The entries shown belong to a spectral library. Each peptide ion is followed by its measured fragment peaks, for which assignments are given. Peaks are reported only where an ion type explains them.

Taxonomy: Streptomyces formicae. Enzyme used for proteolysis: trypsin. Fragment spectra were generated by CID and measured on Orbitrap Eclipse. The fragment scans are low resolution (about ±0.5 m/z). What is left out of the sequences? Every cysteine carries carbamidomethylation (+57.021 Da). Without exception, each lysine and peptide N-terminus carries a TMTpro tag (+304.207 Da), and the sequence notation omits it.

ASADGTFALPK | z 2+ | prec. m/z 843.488
376.26 <33> "b1"
451.27 <41> "y1"
463.26 <44> "b2"
548.39 <80> "y2"
649.36 <22> "b4"
661.39 <12> "y3"
732.47 <16> "y4"
807.38 <12> "b6"
834.49 <64> "parent-H2O(2+)"
1025.52 <24> "b8"
1037.58 <19> "y7"
1138.66 <94> "b9"
1223.67 <100> "y9"
1224.60 <15> "y9 13C"
1235.65 <45> "b10"
1310.67 <50> "y10"
How sure: very strong

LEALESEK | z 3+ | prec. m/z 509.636
334.21 <25> "y3(2+)"
366.25 <26> "b4(2+)"
398.72 <8> "y4(2+)"
430.74 <48> "b5(2+)"
446.30 <12> "y5-H2O(2+)"
451.34 <100> "y1"
452.27 <13> "y1 13C"
465.29 <19> "b6-H2O(2+)"
474.22 <35> "b6(2+)"
503.60 <34> "parent-H2O(3+)"
529.76 <52> "b7-H2O(2+)"
538.83 <25> "b7(2+)"
580.36 <19> "y2"
618.34 <20> "b3"
667.45 <24> "y3"
731.51 <26> "b4"
860.49 <25> "b5"
861.44 <7> "b5 13C"
How sure: very strong

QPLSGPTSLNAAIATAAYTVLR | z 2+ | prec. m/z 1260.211
405.30 <11> "a1"
433.33 <89> "b1"
643.43 <32> "b3"
651.40 <12> "y5"
722.45 <15> "y6"
730.45 <32> "b4"
787.48 <21> "b5"
793.52 <17> "y7"
894.51 <30> "y8"
965.55 <72> "y9"
966.51 <17> "y9 13C"
985.54 <12> "b7"
1044.02 <58> "y21(2+)"
1078.58 <32> "y10"
1079.59 <12> "y10 13C"
1149.64 <44> "y11"
1150.59 <13> "y11 13C"
1167.62 <11> "b9-H2O"
1185.68 <21> "b9"
1220.65 <28> "y12"
1299.72 <15> "b10"
1334.73 <63> "y13"
1335.76 <20> "y13 13C"
1370.72 <19> "b11"
1441.79 <31> "b12"
1447.84 <27> "y14"
1448.84 <15> "y14 13C"
1534.85 <27> "y15"
1535.81 <12> "y15 13C"
1554.90 <43> "b13"
1555.89 <17> "b13 13C"
1625.87 <22> "b14"
1726.91 <11> "b15"
1732.96 <63> "y17"
1733.94 <29> "y17 13C"
1789.97 <100> "y18"
1790.97 <51> "y18 13C"
1876.97 <82> "y19"
1877.99 <50> "y19 13C"
How sure: very strong

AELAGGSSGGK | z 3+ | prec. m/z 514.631
326.67 <9> "y4(2+)"
370.21 <9> "y5(2+)"
402.19 <20> "b6(2+)"
427.22 <9> "y7(2+)"
445.73 <61> "b7(2+)"
451.34 <20> "y1"
480.23 <100> "b8-H2O(2+)"
489.36 <30> "b8(2+)"
546.30 <29> "b10(2+)"
565.34 <71> "y3"
566.30 <14> "y3 13C"
652.39 <14> "y4"
689.40 <16> "b4"
690.41 <6> "b4 13C"
746.47 <6> "b5"
803.44 <8> "b6"
890.51 <5> "b7"
How sure: very strong